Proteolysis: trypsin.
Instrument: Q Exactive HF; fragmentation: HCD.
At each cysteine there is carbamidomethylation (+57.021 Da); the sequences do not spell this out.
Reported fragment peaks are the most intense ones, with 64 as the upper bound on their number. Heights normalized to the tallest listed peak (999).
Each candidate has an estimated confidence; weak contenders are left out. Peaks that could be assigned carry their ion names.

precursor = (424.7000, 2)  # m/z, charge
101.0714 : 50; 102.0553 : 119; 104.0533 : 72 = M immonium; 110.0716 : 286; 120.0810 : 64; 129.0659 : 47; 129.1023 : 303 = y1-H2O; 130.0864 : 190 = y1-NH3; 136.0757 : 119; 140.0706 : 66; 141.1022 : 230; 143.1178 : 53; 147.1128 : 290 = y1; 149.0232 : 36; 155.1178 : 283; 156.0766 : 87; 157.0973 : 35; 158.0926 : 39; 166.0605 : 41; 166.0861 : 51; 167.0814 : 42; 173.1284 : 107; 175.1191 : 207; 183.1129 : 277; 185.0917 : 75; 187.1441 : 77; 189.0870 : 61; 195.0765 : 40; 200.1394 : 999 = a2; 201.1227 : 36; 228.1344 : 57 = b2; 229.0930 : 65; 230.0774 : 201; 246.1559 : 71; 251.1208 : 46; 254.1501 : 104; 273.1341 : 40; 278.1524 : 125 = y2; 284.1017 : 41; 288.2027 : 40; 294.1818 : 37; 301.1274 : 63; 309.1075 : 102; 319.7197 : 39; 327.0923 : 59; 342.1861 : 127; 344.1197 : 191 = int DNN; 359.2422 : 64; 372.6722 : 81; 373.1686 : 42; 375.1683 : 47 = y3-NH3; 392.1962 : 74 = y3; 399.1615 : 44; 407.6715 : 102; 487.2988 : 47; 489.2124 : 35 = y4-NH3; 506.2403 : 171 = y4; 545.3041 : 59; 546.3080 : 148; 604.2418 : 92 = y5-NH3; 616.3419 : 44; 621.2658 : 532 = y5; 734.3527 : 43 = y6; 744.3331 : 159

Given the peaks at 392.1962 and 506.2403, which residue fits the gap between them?
The difference is 114.0441, which corresponds to asparagine (N), residue mass 114.0429.

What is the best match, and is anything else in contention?
#1 NIDNNMK | secure, 99%